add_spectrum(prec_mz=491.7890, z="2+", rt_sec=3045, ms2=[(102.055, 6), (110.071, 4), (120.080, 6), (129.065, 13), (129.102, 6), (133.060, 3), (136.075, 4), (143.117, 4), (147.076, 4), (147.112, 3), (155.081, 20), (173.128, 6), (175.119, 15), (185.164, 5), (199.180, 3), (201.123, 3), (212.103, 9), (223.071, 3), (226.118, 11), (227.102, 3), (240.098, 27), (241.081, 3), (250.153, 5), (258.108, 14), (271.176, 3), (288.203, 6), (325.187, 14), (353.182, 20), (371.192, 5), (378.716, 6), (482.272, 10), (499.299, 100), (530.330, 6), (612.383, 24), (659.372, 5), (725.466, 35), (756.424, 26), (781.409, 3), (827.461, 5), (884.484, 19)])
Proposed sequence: EQLLPNLR - high
Molecular formula: C43H75N13O13
Calculated mass: 981.5607 Da
Cleavages seen: 5 of 7
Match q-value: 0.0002
Protein: Pterin-4-alpha-carbinolamine dehydratase (PCBD1, A0A6J2D8H0)
Taxon: Zalophus californianus
Precursor neutral mass: 981.563 Da
Residues whose order the peaks leave open: E1-Q2, P5-N6
Explained peaks:
102.055: a1
175.119: y1
212.103: int PN
240.098: b2-H2O
241.081: b2-NH3
250.153: y4^2+
258.108: b2
271.176: y2-NH3
288.203: y2
325.187: int LPN
353.182: b3-H2O
371.192: b3
482.272: y4-NH3
499.299: y4
612.383: y5
725.466: y6

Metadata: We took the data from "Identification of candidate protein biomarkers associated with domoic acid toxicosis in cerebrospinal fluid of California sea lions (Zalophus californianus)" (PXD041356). The sample comes from Zalophus californianus. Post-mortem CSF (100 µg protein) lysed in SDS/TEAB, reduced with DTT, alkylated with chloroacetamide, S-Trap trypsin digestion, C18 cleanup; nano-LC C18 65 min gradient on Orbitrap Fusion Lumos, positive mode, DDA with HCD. Recorded for this sample: material: cerebrospinal fluid; setting: stranded animals in rehabilitation, collected post-mortem. The proteins underwent trypsin digestion. The instrument used was Orbitrap Fusion Lumos.